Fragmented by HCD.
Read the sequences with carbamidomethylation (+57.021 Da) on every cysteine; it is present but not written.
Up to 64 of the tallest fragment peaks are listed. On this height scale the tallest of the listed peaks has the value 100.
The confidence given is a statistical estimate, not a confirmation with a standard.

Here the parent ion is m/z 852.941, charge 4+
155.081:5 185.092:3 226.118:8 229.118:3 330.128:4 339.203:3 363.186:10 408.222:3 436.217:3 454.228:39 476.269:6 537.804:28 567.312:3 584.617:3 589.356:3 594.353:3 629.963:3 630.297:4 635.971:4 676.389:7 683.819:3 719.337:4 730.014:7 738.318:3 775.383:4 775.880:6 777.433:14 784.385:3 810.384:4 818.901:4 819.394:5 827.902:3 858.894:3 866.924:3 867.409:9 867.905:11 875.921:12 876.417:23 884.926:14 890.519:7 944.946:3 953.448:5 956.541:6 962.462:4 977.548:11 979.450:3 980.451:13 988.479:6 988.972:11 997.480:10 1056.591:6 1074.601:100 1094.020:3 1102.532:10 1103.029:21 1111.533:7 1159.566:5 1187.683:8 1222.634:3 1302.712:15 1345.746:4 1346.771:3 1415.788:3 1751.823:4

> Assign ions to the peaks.
363.186 -> y3 +SEK | 476.269 -> y4 +L | 589.356 -> y5 +L | 676.389 -> y6 +S | 777.433 -> y7 +T | 890.519 -> y8 +L | 977.548 -> y9 +S | 1074.601 -> y10 +P | 537.804 -> y10++ | 1187.683 -> y11 +L | 1302.712 -> y12 +D | 1415.788 -> y13 +L | 226.118 -> b2 +QP | 997.480 -> b9 | 784.385 -> b14++ | 827.902 -> b15++ +S | 884.926 -> b16++ +N | 1111.533 -> b21++ | 1056.591 -> y10-H2O | 738.318 -> b7-NH3 | 979.450 -> b9-H2O | 980.451 -> b9-NH3 | 683.819 -> b12-NH3++ | 719.337 -> b13-NH3++ | 775.383 -> b14-H2O++ | 775.880 -> b14-NH3++ | 818.901 -> b15-H2O++ | 819.394 -> b15-NH3++ | 1751.823 -> b16-NH3 | 875.921 -> b16-H2O++ | 876.417 -> b16-NH3++ | 953.448 -> b18-NH3++ | 988.479 -> b19-H2O++ | 988.972 -> b19-NH3++ | 1102.532 -> b21-H2O++ | 1103.029 -> b21-NH3++ | 1159.566 -> b22-NH3++ | 155.081 -> internal PG | 185.092 -> internal PS | 229.118 -> internal LD | 330.128 -> internal EEA | 339.203 -> internal PGAL | 454.228 -> internal PGALD | 567.312 -> internal PGALDL

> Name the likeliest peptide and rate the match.
QPFHSSALEKEEALSNPGALDLPSLTSLLSEK
Chance of being right: 99%

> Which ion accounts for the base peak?
The peak at m/z 1074.601 belongs to y10, i.e. the last 10 residues (PSLTSLLSEK), charge 1+.